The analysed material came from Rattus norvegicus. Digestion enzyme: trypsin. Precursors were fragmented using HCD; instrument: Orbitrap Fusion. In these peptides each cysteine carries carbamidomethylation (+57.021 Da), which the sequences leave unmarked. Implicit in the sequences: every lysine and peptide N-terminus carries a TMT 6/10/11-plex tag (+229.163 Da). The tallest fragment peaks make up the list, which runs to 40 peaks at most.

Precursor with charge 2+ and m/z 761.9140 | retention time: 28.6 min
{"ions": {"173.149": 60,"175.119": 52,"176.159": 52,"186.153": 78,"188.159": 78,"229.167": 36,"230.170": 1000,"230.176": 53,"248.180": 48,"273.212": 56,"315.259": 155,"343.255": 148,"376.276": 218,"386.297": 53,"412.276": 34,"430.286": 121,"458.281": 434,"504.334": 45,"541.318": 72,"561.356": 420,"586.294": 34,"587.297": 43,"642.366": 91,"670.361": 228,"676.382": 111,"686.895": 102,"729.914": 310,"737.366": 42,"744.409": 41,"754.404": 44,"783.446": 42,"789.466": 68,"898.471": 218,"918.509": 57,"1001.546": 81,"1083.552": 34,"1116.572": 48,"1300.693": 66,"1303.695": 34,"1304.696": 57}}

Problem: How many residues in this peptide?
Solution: The peptide is 9 residues long.

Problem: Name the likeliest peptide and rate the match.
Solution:
1) LDM(ox)EIDGQK, probability 0.99

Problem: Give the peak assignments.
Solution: {"tag ion": 230.170, "a1": 315.259, "b1": 343.255, "y1": 376.276, "a2": 430.286, "b2": 458.281, "y2": 504.334, "b3-64": 541.318, "y3": 561.356, "b4-64": 670.361, "y4": 676.382, "parent-64^2+": 729.914, "b5-64": 783.446, "y5": 789.466, "b6-64": 898.471, "y6": 918.509, "y7-64": 1001.546, "b8-64": 1083.552, "y8-64": 1116.572}

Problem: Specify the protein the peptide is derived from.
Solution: SWI/SNF-related matrix-associated actin-dependent regulator of chromatin subfamily B member 1 (Smarcb1, A0ABK0KYM1), residues 214 to 222.